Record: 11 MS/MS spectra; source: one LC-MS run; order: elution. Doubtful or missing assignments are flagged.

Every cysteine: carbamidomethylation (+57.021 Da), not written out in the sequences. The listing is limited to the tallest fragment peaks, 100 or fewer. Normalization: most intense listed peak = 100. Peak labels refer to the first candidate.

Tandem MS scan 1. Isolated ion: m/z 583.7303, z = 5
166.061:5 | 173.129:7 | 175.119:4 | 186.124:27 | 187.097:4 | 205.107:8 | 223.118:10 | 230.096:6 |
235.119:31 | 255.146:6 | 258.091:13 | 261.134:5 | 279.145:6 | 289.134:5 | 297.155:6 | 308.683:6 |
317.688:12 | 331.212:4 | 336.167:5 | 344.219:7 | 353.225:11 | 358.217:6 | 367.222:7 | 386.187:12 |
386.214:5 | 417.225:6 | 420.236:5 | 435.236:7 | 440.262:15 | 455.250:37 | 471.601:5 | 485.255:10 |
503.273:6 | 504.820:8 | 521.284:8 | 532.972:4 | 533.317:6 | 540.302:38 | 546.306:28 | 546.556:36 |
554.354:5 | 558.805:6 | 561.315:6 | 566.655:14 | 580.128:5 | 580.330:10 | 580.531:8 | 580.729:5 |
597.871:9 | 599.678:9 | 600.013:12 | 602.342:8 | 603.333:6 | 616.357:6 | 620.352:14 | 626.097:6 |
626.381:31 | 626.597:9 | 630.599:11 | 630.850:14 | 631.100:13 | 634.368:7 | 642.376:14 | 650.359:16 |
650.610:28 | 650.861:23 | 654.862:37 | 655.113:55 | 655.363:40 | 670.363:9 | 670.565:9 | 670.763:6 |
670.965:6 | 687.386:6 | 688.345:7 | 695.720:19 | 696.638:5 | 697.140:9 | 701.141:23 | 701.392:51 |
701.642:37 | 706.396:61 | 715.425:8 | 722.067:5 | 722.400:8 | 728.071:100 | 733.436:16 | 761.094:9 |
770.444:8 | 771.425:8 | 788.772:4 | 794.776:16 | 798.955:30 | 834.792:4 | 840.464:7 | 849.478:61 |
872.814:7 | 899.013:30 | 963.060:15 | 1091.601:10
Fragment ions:
m/z 175.12: y1
m/z 440.26: y4
m/z 504.82: y9++
m/z 554.35: y10++
m/z 597.87: y11++
m/z 626.38: y12++
m/z 706.40: y13++
m/z 770.44: y14++
m/z 798.96: y15++
m/z 532.97: y15+++
m/z 849.48: y16++
m/z 566.66: y16+++
m/z 899.01: y17++
m/z 599.68: y17+++
m/z 963.06: y18++
m/z 642.38: y18+++
m/z 695.72: y19+++
m/z 1091.60: y20++
m/z 728.07: y20+++
m/z 761.09: y21+++
m/z 794.78: y22+++
m/z 840.46: y23+++
m/z 872.81: y24+++
m/z 533.32: b5
m/z 634.37: b6
m/z 317.69: b6++
m/z 733.44: b7
m/z 367.22: b7++
m/z 255.15: y2-NH3
m/z 616.36: b6-H2O
m/z 308.68: b6-H2O++
m/z 715.43: b7-H2O
m/z 358.22: b7-H2O++
m/z 650.86: b12-H2O++
m/z 580.13: prec-H2O^5
m/z 580.33: prec-NH3^5
m/z 186.12: internal GK
m/z 230.10: internal PC-CO
m/z 235.12: internal PH
m/z 258.09: internal PC
m/z 289.13: internal CK
m/z 336.17: internal PHT
m/z 386.19: internal PCK
m/z 420.24: internal GKPH
m/z 435.24: internal PHTV
m/z 485.26: internal VPCK
m/z 580.53: prec-NH3^5 isotope
m/z 580.73: prec-NH3^5 2nd isotope
m/z 600.01: y17+++ isotope
Ranking:
- IGKPHTVPCKVTGKCGSVSVRLIPAPR (0.99)
Observed mass: 2913.615 Da

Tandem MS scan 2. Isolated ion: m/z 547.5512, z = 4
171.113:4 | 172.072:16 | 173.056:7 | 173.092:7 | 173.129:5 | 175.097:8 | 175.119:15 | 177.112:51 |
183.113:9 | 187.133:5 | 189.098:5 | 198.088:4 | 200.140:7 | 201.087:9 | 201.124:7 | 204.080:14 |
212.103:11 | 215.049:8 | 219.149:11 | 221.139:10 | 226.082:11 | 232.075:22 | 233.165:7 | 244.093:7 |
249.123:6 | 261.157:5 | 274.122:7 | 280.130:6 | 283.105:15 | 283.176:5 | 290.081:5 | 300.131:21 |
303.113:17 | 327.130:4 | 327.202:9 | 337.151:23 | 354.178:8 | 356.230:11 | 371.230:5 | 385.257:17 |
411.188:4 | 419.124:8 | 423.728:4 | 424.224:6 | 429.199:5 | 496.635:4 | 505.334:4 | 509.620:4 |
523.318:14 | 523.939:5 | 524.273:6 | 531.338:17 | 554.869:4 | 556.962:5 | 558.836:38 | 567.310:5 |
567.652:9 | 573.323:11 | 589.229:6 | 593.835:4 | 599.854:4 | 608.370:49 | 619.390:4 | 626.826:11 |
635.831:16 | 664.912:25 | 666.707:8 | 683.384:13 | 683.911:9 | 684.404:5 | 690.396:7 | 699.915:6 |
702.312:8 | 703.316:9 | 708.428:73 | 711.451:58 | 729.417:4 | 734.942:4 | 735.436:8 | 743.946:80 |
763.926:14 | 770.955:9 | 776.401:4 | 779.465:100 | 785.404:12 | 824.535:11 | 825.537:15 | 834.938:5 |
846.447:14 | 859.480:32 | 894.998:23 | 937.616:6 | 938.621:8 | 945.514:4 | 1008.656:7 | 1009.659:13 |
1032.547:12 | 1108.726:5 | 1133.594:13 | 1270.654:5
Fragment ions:
m/z 175.12: y1
m/z 523.32: y8++
m/z 558.84: y9++
m/z 608.37: y10++
m/z 664.91: y11++
m/z 708.43: y12++
m/z 743.95: y13++
m/z 779.47: y14++
m/z 859.48: y15++
m/z 573.32: y15+++
m/z 895.00: y16++
m/z 172.07: b2
m/z 300.13: b3
m/z 599.85: y10-NH3++
m/z 699.92: y12-NH3++
m/z 734.94: y13-H2O++
m/z 735.44: y13-NH3++
m/z 770.96: y14-NH3++
m/z 283.11: b3-NH3
m/z 171.11: internal VA
m/z 173.13: internal SL-CO
m/z 183.11: internal SL-H2O
m/z 201.12: internal SL
m/z 204.08: internal AC-CO
m/z 232.08: internal AC
m/z 303.11: internal ACA
m/z 356.23: internal KLN
m/z 371.23: internal ASLV
Ranking:
- GNQVACAASLVAYKLNRPVR (0.99)
Observed mass: 2186.176 Da
Looks chimeric with: ICEEVAIIPTKPLR, 3+, precursor 546.98. Ions: b2 274.12, y3 385.26, b6 702.31, y6 711.45, y7 824.54, y8 937.62, y9 1008.66

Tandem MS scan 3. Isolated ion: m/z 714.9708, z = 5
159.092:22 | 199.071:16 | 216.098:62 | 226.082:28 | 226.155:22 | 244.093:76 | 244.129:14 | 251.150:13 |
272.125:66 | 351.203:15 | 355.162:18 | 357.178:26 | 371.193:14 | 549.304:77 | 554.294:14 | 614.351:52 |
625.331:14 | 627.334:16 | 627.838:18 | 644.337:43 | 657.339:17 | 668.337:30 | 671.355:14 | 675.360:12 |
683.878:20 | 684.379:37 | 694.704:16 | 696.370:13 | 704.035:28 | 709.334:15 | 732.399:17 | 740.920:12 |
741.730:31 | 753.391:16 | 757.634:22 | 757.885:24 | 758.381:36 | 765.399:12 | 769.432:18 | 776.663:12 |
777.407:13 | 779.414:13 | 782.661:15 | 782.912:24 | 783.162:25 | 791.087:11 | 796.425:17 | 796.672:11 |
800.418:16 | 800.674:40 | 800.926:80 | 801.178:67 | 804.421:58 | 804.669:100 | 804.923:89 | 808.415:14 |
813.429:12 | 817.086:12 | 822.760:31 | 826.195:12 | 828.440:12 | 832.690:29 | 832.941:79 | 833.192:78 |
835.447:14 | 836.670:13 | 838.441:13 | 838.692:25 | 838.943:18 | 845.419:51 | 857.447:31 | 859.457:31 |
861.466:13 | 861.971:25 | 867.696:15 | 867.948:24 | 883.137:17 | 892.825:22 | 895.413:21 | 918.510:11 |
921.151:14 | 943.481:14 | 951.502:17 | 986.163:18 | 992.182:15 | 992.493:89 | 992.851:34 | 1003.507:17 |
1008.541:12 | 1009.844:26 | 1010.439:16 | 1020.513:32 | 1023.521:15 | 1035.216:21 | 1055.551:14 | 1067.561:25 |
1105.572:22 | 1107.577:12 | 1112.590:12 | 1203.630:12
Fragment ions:
m/z 614.35: y5
m/z 845.42: y7
m/z 992.49: y8
m/z 1105.57: y9
m/z 657.34: y11++
m/z 244.09: b2
m/z 357.18: b3
m/z 753.39: b20+++
m/z 822.76: b22+++
m/z 226.08: b2-H2O
m/z 216.10: a2
Ranking:
- NELSGALTGLTRVRRFQQDDAHIFCAPEQIK (0.60)
- other (0.40)
Observed mass: 3569.818 Da

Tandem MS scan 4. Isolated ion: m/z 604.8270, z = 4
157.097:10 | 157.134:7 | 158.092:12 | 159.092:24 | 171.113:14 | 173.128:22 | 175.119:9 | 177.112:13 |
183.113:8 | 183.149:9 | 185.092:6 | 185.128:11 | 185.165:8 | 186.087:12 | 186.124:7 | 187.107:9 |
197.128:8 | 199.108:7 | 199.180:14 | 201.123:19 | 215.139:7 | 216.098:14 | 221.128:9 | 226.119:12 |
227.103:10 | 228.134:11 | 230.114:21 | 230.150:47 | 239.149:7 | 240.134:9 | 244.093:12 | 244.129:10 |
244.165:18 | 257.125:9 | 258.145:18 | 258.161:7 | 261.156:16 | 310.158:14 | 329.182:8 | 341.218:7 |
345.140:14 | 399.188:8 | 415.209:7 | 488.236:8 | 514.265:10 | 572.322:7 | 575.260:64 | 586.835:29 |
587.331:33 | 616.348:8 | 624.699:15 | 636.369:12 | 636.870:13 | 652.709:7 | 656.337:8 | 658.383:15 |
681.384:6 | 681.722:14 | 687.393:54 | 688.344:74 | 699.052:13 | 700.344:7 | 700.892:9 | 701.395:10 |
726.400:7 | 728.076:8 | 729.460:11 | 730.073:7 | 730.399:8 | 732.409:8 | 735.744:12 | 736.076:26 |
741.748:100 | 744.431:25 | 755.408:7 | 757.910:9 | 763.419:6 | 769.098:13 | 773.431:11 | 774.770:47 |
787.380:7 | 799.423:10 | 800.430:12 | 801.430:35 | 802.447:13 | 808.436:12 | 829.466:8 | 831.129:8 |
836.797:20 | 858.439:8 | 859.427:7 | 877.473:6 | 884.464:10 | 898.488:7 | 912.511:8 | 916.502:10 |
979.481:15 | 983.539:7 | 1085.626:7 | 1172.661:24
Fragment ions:
m/z 261.16: y2
m/z 729.46: y6
m/z 1085.63: y10
m/z 1172.66: y11
m/z 586.84: y11++
m/z 636.37: y12++
m/z 700.89: y13++
m/z 757.91: y14++
m/z 808.44: y15++
m/z 575.26: b5
m/z 688.34: b6
m/z 801.43: b7
m/z 244.13: y2-NH3
m/z 799.42: y15-H2O++
m/z 912.51: y17-H2O++
m/z 884.46: b8-H2O
m/z 773.43: a7
m/z 216.10: internal SGA
m/z 244.09: internal GAD
m/z 329.18: internal ITN
m/z 341.22: internal QLV
m/z 345.14: internal TNE
m/z 587.33: y11++ isotope
m/z 636.87: y12++ isotope
m/z 701.40: y13++ isotope
Ranking:
- ARMTDIITNEVSGADLKQLVNK (0.99)
Observed mass: 2415.279 Da

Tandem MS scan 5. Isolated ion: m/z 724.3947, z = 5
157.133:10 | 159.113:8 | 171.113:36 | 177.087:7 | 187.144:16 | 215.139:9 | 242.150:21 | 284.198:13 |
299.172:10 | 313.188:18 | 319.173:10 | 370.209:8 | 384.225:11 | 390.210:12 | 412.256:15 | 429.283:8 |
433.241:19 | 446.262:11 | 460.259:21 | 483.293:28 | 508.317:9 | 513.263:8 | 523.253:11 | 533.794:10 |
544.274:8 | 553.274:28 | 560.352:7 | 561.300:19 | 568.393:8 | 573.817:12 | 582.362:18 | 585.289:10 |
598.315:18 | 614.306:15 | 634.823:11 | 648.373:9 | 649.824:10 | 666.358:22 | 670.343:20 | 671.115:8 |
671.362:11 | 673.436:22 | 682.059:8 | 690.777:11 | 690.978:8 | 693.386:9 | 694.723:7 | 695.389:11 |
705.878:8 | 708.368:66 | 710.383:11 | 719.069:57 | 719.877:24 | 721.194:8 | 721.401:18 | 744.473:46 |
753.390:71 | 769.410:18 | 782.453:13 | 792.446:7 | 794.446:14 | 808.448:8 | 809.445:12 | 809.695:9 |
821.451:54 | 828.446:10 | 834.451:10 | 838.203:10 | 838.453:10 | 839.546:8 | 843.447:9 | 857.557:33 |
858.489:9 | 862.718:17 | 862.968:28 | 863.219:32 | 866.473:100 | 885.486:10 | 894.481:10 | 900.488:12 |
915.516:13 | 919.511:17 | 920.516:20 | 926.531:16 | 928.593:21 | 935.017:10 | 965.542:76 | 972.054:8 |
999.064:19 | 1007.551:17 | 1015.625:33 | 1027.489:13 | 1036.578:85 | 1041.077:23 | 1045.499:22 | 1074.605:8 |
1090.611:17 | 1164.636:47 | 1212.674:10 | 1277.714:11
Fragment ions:
m/z 433.24: y4
m/z 561.30: y5
m/z 708.37: y6
m/z 821.45: y7
m/z 920.52: y8
m/z 1007.55: y9
m/z 1041.08: y19++
m/z 1090.61: y20++
m/z 808.45: y23+++
m/z 900.49: y25+++
m/z 171.11: b2
m/z 513.26: b5
m/z 782.45: b7
m/z 919.51: b8
m/z 460.26: b8++
m/z 533.79: b9++
m/z 598.32: b10++
m/z 670.34: b12++
m/z 719.88: b13++
m/z 769.41: b14++
m/z 828.45: b23+++
m/z 544.27: y5-NH3
Ranking:
- AVVDQRLHFESGVVFANGIRSISKSVLFQGQTK (0.99)
Observed mass: 3616.937 Da
Looks chimeric with: ETLNKCIADLSALALRVKSA, 3+, precursor 725.07. Ions: y2 177.09, y5 560.35, y6 673.44, y7 744.47, y8 857.56, y9 928.59, y10 1015.63, b9 1045.50

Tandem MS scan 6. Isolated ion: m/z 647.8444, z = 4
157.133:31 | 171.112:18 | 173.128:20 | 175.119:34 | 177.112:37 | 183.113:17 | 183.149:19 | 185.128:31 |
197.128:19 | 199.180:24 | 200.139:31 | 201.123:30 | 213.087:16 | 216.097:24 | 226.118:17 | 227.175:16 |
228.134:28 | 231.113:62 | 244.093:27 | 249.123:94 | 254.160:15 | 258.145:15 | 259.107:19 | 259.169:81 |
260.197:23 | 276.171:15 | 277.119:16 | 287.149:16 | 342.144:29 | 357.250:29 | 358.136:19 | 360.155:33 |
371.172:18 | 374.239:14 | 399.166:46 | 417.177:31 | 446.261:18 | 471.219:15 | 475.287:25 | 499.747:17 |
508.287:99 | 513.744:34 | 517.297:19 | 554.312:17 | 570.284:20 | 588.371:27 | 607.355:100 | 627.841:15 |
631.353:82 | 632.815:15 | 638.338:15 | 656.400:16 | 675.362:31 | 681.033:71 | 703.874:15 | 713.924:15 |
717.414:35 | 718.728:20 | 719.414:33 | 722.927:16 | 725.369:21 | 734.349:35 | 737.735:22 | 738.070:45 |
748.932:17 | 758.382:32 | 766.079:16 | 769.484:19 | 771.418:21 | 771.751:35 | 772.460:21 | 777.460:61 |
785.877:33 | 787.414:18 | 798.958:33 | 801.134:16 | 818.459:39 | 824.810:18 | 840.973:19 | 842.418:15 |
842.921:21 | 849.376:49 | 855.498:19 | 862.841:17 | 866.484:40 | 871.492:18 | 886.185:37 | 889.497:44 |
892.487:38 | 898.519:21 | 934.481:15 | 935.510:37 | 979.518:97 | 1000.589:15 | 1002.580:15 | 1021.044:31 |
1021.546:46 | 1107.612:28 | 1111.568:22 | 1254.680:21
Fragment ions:
m/z 175.12: y1
m/z 508.29: y4
m/z 607.36: y5
m/z 777.46: y7
m/z 892.49: y8
m/z 979.52: y9
m/z 1107.61: y10
m/z 554.31: y10++
m/z 1254.68: y11
m/z 627.84: y11++
m/z 798.96: y14++
m/z 855.50: y15++
m/z 935.51: y16++
m/z 1021.04: y18++
m/z 681.03: y18+++
m/z 718.73: y19+++
m/z 737.74: y20+++
m/z 771.42: y21+++
m/z 277.12: b2
m/z 259.11: b2-H2O
m/z 360.16: b3-H2O
m/z 417.18: b4-H2O
m/z 249.12: a2
m/z 228.13: internal GLG
m/z 738.07: y20+++ isotope
m/z 771.75: y21+++ isotope
m/z 1021.55: y18++ isotope
Ranking:
- EFTGLGNCLTKIFKSDGIVGLYR (0.99)
Observed mass: 2587.348 Da

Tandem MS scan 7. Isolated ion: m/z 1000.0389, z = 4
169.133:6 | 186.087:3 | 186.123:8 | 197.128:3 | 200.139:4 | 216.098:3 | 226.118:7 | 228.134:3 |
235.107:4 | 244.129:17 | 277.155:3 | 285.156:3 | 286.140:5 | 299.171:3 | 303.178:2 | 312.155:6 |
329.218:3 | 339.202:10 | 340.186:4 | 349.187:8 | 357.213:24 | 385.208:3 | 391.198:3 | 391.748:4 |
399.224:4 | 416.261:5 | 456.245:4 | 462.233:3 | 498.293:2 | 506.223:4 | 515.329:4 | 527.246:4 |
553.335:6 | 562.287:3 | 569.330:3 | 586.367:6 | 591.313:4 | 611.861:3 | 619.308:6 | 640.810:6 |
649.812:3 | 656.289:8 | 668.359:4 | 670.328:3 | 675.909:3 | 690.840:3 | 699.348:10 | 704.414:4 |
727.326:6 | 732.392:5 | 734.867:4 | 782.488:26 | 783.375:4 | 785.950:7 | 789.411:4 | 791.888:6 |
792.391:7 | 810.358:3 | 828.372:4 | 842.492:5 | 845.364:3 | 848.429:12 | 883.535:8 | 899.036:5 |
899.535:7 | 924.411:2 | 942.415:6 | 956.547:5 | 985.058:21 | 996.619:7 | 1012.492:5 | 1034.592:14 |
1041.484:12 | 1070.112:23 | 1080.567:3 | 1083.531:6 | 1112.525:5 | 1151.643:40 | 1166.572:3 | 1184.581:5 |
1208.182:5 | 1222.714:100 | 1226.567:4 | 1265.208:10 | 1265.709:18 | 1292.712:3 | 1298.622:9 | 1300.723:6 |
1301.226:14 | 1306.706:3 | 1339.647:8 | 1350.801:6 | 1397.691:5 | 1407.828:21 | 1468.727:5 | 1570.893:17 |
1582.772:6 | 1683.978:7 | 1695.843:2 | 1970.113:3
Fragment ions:
m/z 303.18: y3
m/z 416.26: y4
m/z 515.33: y5
m/z 586.37: y6
m/z 782.49: y8
m/z 391.75: y8++
m/z 883.54: y9
m/z 996.62: y10
m/z 1222.71: y12
m/z 611.86: y12++
m/z 1350.80: y13
m/z 675.91: y13++
m/z 1407.83: y14
m/z 704.41: y14++
m/z 1570.89: y15
m/z 785.95: y15++
m/z 1683.98: y16
m/z 842.49: y16++
m/z 899.04: y17++
m/z 956.55: y18++
m/z 985.06: y19++
m/z 1034.59: y20++
m/z 1070.11: y21++
m/z 1151.64: y22++
m/z 1208.18: y23++
m/z 1265.21: y24++
m/z 1300.72: y25++
m/z 244.13: b2
m/z 357.21: b3
m/z 553.34: b5
m/z 668.36: b6
m/z 1012.49: b9
m/z 1083.53: b10
m/z 1184.58: b11
m/z 1298.62: b12
m/z 649.81: b12++
m/z 1397.69: b13
m/z 699.35: b13++
m/z 1468.73: b14
m/z 734.87: b14++
m/z 1582.77: b15
m/z 791.89: b15++
m/z 1695.84: b16
m/z 848.43: b16++
m/z 226.12: b2-H2O
m/z 339.20: b3-H2O
m/z 340.19: b3-NH3
m/z 1166.57: b11-H2O
m/z 640.81: b12-H2O++
m/z 690.84: b13-NH3++
m/z 783.38: b15-NH3++
m/z 329.22: a3
m/z 169.13: internal PV-CO
m/z 186.09: internal AN
m/z 186.12: internal GK
m/z 197.13: internal PV
m/z 200.14: internal NI-CO
m/z 216.10: internal SQ
m/z 228.13: internal NI
m/z 235.11: internal YA
m/z 277.16: internal IY
m/z 285.16: internal NVA
m/z 286.14: internal GDI
m/z 299.17: internal ANI
m/z 312.16: internal PVD
m/z 349.19: internal YGK
m/z 385.21: internal VGDI
m/z 391.20: internal NIY
m/z 399.22: internal GDII
m/z 462.23: internal ANIY
m/z 527.25: internal PVDSQ
m/z 656.29: internal PVDSQE
m/z 792.39: b15++ isotope
m/z 899.54: y17++ isotope
m/z 1265.71: y24++ isotope
m/z 1301.23: y25++ isotope
Ranking:
- DKIPVDSQEATNVANIYAVGDIIYGKPELTPVAVLAGR (0.99)
Observed mass: 3996.126 Da

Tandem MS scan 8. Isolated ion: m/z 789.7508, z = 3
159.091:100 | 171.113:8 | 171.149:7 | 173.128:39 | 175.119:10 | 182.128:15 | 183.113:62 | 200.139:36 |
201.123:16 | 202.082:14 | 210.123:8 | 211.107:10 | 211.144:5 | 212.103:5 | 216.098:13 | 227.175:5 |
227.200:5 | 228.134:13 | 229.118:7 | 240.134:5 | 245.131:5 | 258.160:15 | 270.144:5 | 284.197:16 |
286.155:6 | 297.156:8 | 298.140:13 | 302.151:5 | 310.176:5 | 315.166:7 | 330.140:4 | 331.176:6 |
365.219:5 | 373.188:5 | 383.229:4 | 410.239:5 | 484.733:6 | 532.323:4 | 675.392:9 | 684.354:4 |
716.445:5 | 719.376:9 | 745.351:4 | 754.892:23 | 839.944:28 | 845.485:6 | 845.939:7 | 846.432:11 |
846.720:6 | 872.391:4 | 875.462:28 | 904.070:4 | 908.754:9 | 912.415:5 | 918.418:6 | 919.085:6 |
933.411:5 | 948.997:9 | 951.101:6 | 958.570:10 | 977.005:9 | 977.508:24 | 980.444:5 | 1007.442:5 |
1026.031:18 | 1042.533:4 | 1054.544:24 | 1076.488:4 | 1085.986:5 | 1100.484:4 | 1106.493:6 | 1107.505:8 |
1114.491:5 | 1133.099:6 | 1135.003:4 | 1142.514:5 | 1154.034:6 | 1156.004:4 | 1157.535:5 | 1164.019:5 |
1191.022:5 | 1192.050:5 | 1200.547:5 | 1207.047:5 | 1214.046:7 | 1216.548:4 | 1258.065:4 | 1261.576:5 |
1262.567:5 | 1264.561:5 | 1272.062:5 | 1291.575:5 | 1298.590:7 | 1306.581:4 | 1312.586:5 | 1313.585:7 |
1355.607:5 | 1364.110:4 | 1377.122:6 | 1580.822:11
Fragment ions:
m/z 175.12: y1
m/z 532.32: y4
m/z 716.45: y6
m/z 845.49: y7
m/z 958.57: y8
m/z 1580.82: y13
m/z 977.01: y16++
m/z 1042.53: y17++
m/z 171.11: b2
m/z 284.20: b3
m/z 845.94: y14-H2O++
m/z 846.43: y14-NH3++
Ranking:
- GILMLMQPCDHIIEIAFPLR (0.90)
Observed mass: 2366.231 Da

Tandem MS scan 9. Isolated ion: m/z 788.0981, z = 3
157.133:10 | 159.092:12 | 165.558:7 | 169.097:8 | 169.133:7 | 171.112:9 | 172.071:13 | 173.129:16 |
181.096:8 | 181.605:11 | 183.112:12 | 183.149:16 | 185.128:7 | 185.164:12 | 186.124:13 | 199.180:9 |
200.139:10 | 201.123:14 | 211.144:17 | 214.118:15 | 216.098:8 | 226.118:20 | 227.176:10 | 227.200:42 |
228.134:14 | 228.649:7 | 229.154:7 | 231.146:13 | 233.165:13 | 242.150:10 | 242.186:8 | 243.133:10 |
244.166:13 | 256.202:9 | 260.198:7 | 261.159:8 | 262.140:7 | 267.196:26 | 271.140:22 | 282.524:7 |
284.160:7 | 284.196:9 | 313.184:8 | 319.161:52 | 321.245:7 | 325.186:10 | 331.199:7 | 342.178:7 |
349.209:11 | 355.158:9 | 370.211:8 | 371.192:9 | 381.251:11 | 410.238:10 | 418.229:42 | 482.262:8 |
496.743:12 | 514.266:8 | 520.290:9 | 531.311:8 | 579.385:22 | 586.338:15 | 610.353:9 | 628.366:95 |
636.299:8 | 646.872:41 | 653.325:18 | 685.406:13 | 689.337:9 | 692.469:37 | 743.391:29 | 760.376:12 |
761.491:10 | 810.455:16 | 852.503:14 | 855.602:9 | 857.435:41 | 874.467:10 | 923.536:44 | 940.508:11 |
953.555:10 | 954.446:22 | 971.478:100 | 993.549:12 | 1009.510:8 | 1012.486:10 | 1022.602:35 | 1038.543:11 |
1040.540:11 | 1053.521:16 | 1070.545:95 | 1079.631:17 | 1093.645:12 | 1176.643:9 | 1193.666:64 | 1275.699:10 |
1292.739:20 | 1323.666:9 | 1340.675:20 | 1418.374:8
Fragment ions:
m/z 262.14: y2
m/z 319.16: y3
m/z 418.23: y4
m/z 531.31: y5
m/z 628.37: y6
m/z 743.39: y7
m/z 857.44: y8
m/z 971.48: y9
m/z 1070.55: y10
m/z 1340.68: y13
m/z 579.39: b5
m/z 692.47: b6
m/z 852.50: b7
m/z 923.54: b8
m/z 1022.60: b9
m/z 1079.63: b10
m/z 1193.67: b11
m/z 1292.74: b12
m/z 646.87: b12++
m/z 810.46: b15++
m/z 610.35: y6-H2O
m/z 954.45: y9-NH3
m/z 1053.52: y10-NH3
m/z 1176.64: b11-NH3
m/z 1275.70: b12-NH3
m/z 171.11: internal AV
m/z 172.07: internal GN
m/z 183.15: internal PI-CO
m/z 186.12: internal NV-CO
m/z 199.18: internal II-CO
m/z 211.14: internal PI
m/z 214.12: internal NV
m/z 227.18: internal II
m/z 228.13: internal AVG
m/z 242.19: internal IK
m/z 271.14: internal VGN
m/z 313.18: internal NVV
m/z 342.18: internal AVGN
m/z 370.21: internal VGNV
m/z 482.26: internal PIVGD
Ranking:
- (-17.03)-QIIKLICAVGNVVNNDPIVGDK (0.99)
Observed mass: 2361.272 Da

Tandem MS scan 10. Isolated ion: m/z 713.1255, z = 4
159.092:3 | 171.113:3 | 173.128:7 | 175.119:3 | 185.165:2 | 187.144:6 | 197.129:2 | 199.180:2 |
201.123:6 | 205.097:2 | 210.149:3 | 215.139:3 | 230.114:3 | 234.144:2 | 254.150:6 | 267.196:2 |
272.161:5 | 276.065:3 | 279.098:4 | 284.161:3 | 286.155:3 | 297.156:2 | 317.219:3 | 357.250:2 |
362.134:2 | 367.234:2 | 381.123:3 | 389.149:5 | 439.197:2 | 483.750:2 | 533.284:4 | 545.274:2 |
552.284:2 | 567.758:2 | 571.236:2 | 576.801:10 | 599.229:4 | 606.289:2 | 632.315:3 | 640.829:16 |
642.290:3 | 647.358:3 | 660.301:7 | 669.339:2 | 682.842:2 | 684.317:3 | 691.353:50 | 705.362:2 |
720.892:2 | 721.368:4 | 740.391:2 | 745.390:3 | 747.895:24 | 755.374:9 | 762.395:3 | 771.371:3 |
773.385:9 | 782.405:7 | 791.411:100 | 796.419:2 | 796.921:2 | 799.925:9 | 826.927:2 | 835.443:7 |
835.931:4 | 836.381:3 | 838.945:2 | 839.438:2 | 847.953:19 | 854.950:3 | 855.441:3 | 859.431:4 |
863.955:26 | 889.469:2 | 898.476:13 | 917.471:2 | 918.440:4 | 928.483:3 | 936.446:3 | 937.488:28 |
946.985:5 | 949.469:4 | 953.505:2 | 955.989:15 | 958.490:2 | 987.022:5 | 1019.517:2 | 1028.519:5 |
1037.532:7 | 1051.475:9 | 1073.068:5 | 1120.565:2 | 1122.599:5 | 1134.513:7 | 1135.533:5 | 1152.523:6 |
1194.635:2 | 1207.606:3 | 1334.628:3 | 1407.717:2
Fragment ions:
m/z 317.22: y3
m/z 1194.64: y10
m/z 647.36: y11++
m/z 720.89: y12++
m/z 799.93: y14++
m/z 835.44: y15++
m/z 863.96: y16++
m/z 937.49: y17++
m/z 987.02: y18++
m/z 1073.07: y20++
m/z 1122.60: y21++
m/z 606.29: b6
m/z 705.36: b7
m/z 791.41: y14-NH3++
m/z 826.93: y15-NH3++
m/z 854.95: y16-H2O++
m/z 855.44: y16-NH3++
m/z 928.48: y17-H2O++
m/z 859.43: b9-H2O
m/z 958.49: b10-H2O
m/z 230.11: internal GAT
Ranking:
- SSFNGIVATVFGATGFVGRYVCNKLGK (0.90)
Observed mass: 2848.473 Da
Looks chimeric with: LGTLCDLYDTLSITQSVIFCNTRR, 4+, precursor 712.36. Ions: b2 171.11, y1 175.12, b3 272.16, b5 545.27, b6 660.30, b7 773.39, b8 936.45, b9 1051.48, b10 1152.52

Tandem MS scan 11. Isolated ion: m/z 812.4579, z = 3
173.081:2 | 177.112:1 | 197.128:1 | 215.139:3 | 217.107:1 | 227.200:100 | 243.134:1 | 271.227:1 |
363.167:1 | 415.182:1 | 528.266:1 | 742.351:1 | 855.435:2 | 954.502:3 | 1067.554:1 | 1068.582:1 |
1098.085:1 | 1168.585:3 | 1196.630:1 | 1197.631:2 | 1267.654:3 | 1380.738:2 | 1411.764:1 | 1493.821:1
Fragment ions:
m/z 742.35: y5
m/z 855.44: y6
m/z 954.50: y7
m/z 1196.63: y9
m/z 363.17: y5-NH3++
m/z 1197.63: y9 isotope
Ranking:
- LKDEVNVVKTIELVLQYFER (0.60)
- other (0.40)
Observed mass: 2434.352 Da

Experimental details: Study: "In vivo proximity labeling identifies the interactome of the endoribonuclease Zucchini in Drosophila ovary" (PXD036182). Species sampled: Drosophila melanogaster. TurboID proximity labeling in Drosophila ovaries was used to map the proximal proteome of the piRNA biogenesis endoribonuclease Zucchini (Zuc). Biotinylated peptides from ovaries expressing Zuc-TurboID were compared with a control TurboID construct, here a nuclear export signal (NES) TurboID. Proteins were proteolysed with trypsin. Instrument: Orbitrap Eclipse (fragmentation by HCD).